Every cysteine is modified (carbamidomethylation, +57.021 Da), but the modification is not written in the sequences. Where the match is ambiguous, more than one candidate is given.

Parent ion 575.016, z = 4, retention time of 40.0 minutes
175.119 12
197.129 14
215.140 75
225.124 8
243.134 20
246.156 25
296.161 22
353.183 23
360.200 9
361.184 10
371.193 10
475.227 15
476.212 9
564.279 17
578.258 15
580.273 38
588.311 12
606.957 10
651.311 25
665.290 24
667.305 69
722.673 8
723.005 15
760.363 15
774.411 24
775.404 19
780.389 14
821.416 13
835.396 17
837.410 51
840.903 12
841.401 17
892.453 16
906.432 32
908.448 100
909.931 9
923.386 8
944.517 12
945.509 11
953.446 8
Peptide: MNFSHGSYEYHK(+42.01)SVIDNAR
Posterior probability: 99%
Could also be: none
Modifications: acetylation on K12 | Calculated mass: 2296.0331 Da | Cleavages seen: 9 of 18 | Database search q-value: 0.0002 | Protein: Pyruvate kinase 1 (CDC19, P00549) | Position in protein: 50-68 | Protein's organism: Saccharomyces cerevisiae | Neutral mass: 2296.035 Da | Residues the ladder does not order: N2-H5, G6-H11, S13-V14
Interpreted peaks: 175.119 [y1], 246.156 [y2], 360.200 [y3], 475.227 [y4], 588.311 [y5], 722.673 [y18 3+], 723.005 [y18 3+ isotope], 760.363 [y12-NH3 2+], 774.411 [y7], 840.903 [y14 2+], 841.401 [y14 2+ isotope], 944.517 [y8]

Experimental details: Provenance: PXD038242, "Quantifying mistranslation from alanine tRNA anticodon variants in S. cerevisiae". The sample was obtained from Saccharomyces cerevisiae. The sample: material: cells; medium: medium lacking leucine and uracil. Proteolytic enzyme: trypsin. Measured on Orbitrap Eclipse (HCD).